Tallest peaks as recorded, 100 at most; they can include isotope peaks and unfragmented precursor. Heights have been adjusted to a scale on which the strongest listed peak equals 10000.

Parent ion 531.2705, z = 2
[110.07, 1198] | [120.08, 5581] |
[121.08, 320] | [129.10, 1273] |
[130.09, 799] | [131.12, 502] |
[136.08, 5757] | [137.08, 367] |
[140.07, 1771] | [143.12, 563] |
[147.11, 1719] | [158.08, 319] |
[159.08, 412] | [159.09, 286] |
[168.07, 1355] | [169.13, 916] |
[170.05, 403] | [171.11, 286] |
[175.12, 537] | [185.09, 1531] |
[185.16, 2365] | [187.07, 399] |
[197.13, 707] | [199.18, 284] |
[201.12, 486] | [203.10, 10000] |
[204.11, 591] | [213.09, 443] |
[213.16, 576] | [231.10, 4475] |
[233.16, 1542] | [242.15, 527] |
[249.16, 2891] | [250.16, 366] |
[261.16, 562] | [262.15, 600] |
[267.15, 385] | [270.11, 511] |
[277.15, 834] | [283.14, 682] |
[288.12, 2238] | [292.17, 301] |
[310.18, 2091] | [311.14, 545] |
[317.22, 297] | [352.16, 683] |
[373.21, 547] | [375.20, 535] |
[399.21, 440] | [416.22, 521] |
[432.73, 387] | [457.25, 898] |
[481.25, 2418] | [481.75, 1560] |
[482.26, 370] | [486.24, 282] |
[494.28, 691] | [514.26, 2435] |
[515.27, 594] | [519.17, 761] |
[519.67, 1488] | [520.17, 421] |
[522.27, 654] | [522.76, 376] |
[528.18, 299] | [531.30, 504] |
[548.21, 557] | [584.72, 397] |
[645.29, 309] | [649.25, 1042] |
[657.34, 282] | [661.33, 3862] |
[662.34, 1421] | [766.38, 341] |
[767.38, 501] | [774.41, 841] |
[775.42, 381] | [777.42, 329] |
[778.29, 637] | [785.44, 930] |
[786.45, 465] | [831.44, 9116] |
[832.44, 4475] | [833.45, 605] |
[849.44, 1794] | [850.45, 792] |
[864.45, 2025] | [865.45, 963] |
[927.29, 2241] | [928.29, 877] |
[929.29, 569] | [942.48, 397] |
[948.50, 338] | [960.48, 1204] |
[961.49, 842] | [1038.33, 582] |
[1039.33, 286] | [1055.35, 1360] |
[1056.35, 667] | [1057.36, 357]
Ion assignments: y1 (147.11); y2 (310.18); y3 (457.25); y4 (514.26); y5 (661.33); y6 (774.41); y7 (831.44); y7^2 (416.22); y8 (960.48); b2 (231.10); b3 (288.12); y1-18 (129.10); y1-17 (130.09); y2-18 (292.17); y8-18 (942.48); b2-18 (213.09); b3-18 (270.11); a2 (203.10); precursor-18^2 (522.27); internal-GL-28 (143.12); internal-EG-28 (159.08); internal-GL (171.11); internal-EG (187.07); internal-LF-28 (233.16); internal-LF (261.16); internal-FY-28 (283.14); internal-FY (311.14); internal-FGF (352.16); internal-GLFG (375.20); Imm-F (120.08); Imm-Y (136.08); Imm-F iso1 (121.08); Imm-Y iso1 (137.08); a2 iso1 (204.11); y4 iso1 (515.27); precursor-18^2 iso1 (522.76); y5 iso1 (662.34); y7 iso1 (832.44); y7 iso2 (833.45); y8 iso1 (961.49)
Sequences that fit:
- TEGLFGFYK (secure)
Theoretical neutral mass: 1060.5229 Da; From protein: Mitochondrial 2-oxodicarboxylate carrier (Slc25a21, Q99JD3); Species: Rattus norvegicus; Measured neutral mass: 1060.526 Da; Stretches of unproven order: none
Likely also present: LYFLQC(mmts)ETC(mmts)HSR, charge 3, m/z 531.23; its peaks: y1 (175.12); y2 (262.15); b2 (277.15); y3 (399.21); y4 (548.21); y5 (649.25); y7 (927.29); y8 (1055.35)

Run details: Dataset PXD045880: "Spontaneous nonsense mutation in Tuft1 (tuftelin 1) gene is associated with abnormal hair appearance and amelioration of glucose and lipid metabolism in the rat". Source species: Rattus norvegicus. Sample conditions: strain: BXH6 recombinant inbred; material: liver; genotype: Tuft1 nonsense mutant. enzyme=trypsin. The instrument was Orbitrap Exploris 480, and the fragmentation method was HCD.